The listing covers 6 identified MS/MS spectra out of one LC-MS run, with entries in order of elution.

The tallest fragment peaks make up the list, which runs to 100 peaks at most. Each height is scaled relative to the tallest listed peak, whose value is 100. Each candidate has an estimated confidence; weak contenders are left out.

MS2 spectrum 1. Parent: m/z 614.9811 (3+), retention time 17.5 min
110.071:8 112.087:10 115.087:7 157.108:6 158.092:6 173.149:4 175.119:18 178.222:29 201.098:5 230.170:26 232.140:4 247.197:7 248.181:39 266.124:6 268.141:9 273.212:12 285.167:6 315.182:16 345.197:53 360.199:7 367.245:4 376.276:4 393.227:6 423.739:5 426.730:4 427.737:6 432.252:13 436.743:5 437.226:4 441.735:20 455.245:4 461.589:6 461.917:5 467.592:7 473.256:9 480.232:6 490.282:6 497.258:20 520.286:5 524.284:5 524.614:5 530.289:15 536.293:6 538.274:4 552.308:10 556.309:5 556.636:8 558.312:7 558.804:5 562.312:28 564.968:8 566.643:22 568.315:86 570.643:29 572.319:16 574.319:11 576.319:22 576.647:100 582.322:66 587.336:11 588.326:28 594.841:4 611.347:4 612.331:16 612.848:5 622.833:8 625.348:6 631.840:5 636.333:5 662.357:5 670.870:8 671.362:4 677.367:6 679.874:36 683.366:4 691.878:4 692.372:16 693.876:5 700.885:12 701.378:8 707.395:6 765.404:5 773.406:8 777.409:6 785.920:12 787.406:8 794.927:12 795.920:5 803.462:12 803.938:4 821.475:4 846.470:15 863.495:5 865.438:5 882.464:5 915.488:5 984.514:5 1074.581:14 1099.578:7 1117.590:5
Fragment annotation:
mz,ion
110.071,immonium H
112.087,immonium R-NH3
157.108,y1-H2O
158.092,y1-NH3
175.119,y1
230.170,cleaved tag
232.140,y2
315.182,b3++
345.197,b1
360.199,y3
367.245,internal PIR
423.739,y7-NH3++
432.252,y7++
441.735,b6-H3PO4++
455.245,b2-H2O
473.256,b2
480.232,y4-NH3
497.258,y4
558.804,y10-H3PO4++
582.322,precursor-H3PO4+++
611.347,b3-H2O
612.331,b3-NH3
636.333,y5-NH3
700.885,y12-H3PO4++
785.920,b12-H3PO4++
846.470,y7-NH3
863.495,y7
882.464,b6-H3PO4
Best match: [TMT6plex]-DQRPSS[Phospho]PIRHQGR [95%]
Species: Mus musculus

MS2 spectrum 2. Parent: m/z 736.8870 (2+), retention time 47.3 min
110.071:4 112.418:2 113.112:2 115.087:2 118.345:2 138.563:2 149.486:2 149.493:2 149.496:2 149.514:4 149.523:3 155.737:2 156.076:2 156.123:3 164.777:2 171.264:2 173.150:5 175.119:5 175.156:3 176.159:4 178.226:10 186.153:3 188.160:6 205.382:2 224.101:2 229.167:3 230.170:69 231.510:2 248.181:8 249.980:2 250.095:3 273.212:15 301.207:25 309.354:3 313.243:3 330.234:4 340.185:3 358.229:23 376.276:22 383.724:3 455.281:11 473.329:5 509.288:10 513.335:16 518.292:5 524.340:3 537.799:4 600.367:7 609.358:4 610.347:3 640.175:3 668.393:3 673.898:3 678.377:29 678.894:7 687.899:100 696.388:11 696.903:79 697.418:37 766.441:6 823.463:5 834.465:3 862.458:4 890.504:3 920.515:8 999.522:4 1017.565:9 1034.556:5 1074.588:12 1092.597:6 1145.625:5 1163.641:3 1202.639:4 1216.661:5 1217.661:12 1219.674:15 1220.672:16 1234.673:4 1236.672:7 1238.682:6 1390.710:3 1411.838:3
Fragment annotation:
mz,ion
110.071,immonium H
230.170,cleaved tag
273.212,a1
301.207,b1
330.234,a2
358.229,b2
376.276,y1
383.724,y5-H3PO4++
455.281,b3
509.288,y8-H3PO4++
513.335,y2
537.799,y9-H3PO4++
600.367,y3
609.358,b5
678.377,b6-H3PO4
687.899,precursor-H3PO4++
697.418,y4
766.441,y5-H3PO4
823.463,y6-H3PO4
862.458,b8-H3PO4
920.515,y7-H3PO4
999.522,b9-H3PO4
1017.565,y8-H3PO4
1074.588,y9-H3PO4
Best match: [TMT6plex]-AGPPGS[Phospho]PSHK[TMT6plex] [99%]

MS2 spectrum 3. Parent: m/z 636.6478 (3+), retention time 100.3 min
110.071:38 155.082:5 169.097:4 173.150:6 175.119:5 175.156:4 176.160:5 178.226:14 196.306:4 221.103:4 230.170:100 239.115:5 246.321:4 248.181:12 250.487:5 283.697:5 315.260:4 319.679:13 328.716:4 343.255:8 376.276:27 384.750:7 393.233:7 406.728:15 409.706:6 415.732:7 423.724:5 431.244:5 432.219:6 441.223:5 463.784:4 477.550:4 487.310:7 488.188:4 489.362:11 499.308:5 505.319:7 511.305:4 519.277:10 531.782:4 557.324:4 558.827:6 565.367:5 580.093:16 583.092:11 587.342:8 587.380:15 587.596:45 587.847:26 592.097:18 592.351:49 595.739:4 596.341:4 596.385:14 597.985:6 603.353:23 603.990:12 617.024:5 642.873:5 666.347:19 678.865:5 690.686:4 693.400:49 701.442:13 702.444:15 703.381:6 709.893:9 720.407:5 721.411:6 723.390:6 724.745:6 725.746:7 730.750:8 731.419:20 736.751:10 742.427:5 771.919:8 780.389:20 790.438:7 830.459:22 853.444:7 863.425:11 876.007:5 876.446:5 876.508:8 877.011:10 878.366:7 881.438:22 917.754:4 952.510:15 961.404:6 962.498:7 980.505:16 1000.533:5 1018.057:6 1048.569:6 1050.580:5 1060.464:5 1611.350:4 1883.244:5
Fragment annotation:
mz,ion
110.071,immonium H
230.170,cleaved tag
376.276,y1
393.233,b1
406.728,y5-H2O++
415.732,y5++
487.310,y2-H2O
505.319,y2
519.277,b3-H3PO4
592.351,y3
603.990,precursor-H3PO4+++
666.347,b4-H3PO4
693.400,y4
780.389,b5-H3PO4
830.459,y5
878.366,b5
881.438,b6-H3PO4
961.404,b6-H2O
980.505,b7-H3PO4
1060.464,b7-H2O
Best match: [TMT6plex]-YGS[Phospho]FNTVHTSEK[TMT6plex] [99%]
Species: Mus musculus

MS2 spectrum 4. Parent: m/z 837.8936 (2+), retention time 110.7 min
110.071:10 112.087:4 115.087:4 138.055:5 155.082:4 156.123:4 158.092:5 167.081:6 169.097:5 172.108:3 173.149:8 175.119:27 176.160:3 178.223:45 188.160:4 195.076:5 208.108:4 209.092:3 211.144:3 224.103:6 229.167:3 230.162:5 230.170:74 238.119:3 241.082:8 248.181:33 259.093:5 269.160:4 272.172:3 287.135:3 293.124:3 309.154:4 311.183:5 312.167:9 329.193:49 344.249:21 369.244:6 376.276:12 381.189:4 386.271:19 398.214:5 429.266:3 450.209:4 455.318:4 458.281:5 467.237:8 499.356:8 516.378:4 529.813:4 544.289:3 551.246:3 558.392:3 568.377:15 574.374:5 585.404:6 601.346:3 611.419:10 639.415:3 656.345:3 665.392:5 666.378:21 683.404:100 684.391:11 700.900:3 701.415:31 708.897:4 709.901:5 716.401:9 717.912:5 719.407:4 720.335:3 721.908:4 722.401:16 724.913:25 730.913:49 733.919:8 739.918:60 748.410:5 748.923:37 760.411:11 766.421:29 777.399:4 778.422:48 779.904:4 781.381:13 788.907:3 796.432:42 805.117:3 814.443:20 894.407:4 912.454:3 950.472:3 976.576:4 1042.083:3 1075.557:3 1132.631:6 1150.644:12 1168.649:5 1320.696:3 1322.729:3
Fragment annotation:
mz,ion
112.087,immonium R-NH3
158.092,y1-NH3
175.119,y1
230.170,cleaved tag
311.183,y3-H2O
312.167,y3-NH3
329.193,y3
386.271,b1
398.214,y4-H3PO4
499.356,b2
568.377,b3-H3PO4
683.404,b4-H3PO4
781.381,b4
788.907,precursor-H3PO4++
796.432,y8-H3PO4
894.407,y8
Best match: [TMT6plex]-RIS[Phospho]DPLTSS[Phospho]PGR [95%]
Species: Mus musculus

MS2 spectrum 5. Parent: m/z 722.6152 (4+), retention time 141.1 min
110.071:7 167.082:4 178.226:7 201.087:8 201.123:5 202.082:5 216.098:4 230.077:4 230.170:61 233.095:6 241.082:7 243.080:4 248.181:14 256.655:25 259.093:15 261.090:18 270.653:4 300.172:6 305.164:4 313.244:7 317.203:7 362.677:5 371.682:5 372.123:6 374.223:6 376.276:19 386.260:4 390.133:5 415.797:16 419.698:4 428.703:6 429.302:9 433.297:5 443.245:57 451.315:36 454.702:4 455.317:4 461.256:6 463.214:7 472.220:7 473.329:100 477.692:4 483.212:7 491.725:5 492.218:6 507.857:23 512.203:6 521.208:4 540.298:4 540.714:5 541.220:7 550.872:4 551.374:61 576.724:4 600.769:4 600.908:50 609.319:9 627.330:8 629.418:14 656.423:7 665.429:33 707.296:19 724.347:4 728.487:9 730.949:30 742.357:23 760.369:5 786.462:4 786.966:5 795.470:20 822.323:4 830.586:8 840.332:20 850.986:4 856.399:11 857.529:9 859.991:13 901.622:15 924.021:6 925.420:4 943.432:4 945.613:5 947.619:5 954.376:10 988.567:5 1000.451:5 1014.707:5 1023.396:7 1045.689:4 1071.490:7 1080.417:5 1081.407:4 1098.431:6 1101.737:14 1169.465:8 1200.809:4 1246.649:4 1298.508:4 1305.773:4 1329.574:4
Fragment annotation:
mz,ion
201.087,internal AE
201.123,internal SL
202.082,internal NS
216.098,internal SGA
230.077,internal DN
230.170,cleaved tag
233.095,internal EM-CO
241.082,internal EE-H2O
243.080,internal EM-H2O
259.093,internal EE
261.090,internal EM
317.203,b1
372.123,internal EEM-H2O
374.223,b2
376.276,y1
390.133,internal EEM
415.797,y3++
429.302,internal AK[TMT6plex]
443.245,b3-H3PO4
451.315,y4++
455.317,y2-H2O
473.329,y2
507.857,y5++
540.298,b4-H3PO4
541.220,b3
551.374,y6++
600.908,y7++
627.330,b5-H3PO4
629.418,internal SLAK[TMT6plex]
656.423,y8-H2O++
665.429,y8++
707.296,b5-H2O
730.949,y9++
742.357,b6-H3PO4
786.462,y10-H2O++
786.966,y10-H2O++ 13C
795.470,y10++
822.323,b6-H2O
830.586,y3
840.332,b6
850.986,y11-H2O++
856.399,b7-H3PO4
859.991,y11++
901.622,y4
924.021,y13++
943.432,b8-H3PO4
954.376,b7
1000.451,b9-H3PO4
1014.707,y5
1023.396,b8-H2O
1071.490,b10-H3PO4
1080.417,b9-H2O
1081.407,b9-NH3
1098.431,b9
1101.737,y6
1169.465,b10
1200.809,y7
1298.508,b11
1329.574,b12-H3PO4
Best match: [TMT6plex]-SGS[Phospho]PSDNSGAEEMEVSLAK[TMT6plex]PK[TMT6plex] [98%]
Species: Mus musculus

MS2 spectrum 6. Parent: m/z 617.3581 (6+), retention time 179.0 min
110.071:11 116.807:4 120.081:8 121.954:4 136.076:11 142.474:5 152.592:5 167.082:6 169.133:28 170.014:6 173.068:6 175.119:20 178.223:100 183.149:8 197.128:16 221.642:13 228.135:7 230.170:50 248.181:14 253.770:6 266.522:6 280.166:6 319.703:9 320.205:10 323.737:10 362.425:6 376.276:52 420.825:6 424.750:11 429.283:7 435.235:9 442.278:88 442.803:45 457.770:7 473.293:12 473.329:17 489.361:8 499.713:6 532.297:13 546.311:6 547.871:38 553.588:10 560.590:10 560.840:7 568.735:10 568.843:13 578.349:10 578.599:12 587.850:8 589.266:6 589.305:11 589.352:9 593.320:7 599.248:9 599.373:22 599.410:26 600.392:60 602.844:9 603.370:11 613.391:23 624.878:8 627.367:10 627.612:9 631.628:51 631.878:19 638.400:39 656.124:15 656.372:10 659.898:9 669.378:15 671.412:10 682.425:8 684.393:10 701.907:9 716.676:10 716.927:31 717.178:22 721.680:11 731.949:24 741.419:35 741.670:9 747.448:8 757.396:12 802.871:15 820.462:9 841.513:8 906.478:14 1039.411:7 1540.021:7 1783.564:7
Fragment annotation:
mz,ion
110.071,immonium H
175.119,y1
221.642,y4++
230.170,cleaved tag
319.703,y6++
442.278,y4
442.803,b4++
547.871,b6++
587.850,y11-H2O++
613.391,b7++
638.400,y6
731.949,b10-H3PO4++
820.462,b11-H2O++
Best match: [TMT6plex]-SK[TMT6plex]PIPIMPAS[Phospho]PQK[TMT6plex]GHAVNLLDVPVPVAR [90%]
Species: Mus musculus

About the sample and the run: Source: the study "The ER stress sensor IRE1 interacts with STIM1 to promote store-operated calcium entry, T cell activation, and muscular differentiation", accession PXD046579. Sample organism: Mus musculus. Experimental condition: strain: mouse embryonic fibroblasts; material: cells; medium: 25 mM glucose medium; extract: Fe-NTA phosphopeptide enrichment; mixed genotypes: IRE1 knockout and IRE1 knockout with IRE1-HA re-expression. Cleaved with trypsin. The spectra come from Orbitrap Fusion Lumos, and fragmentation was by HCD.